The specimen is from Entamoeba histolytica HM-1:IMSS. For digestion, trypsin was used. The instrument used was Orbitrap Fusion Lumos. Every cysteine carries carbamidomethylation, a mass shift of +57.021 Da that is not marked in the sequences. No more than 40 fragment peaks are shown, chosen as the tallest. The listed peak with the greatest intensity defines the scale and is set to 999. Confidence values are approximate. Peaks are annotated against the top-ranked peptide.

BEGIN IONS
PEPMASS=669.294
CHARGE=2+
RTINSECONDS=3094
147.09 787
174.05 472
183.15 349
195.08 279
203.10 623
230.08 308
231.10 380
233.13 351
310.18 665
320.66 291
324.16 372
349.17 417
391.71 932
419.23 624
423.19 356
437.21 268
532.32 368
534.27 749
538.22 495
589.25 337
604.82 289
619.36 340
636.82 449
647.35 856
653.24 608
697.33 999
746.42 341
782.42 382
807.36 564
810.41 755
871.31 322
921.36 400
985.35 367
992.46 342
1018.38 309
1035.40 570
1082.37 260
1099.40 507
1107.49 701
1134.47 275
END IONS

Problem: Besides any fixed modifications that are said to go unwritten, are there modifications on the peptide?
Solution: No, nothing to report.

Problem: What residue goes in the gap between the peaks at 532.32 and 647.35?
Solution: The separation is 115.03, consistent with aspartate (D) at residue mass 115.03.

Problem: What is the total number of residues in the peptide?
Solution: The peptide has 11 residues.

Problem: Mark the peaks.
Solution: 419.23 -> y(3) +PFR; 532.32 -> y(4) +L; 647.35 -> y(5) +D; 807.36 -> y(6) +C; 992.46 -> y(8) +GQ; 1107.49 -> y(9) +D; 231.10 -> b(2) +TE; 203.10 -> a(2)

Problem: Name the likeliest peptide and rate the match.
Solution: TEDGQCDLPFR
Probability: 0.99

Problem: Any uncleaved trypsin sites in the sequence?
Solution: No missed cleavages.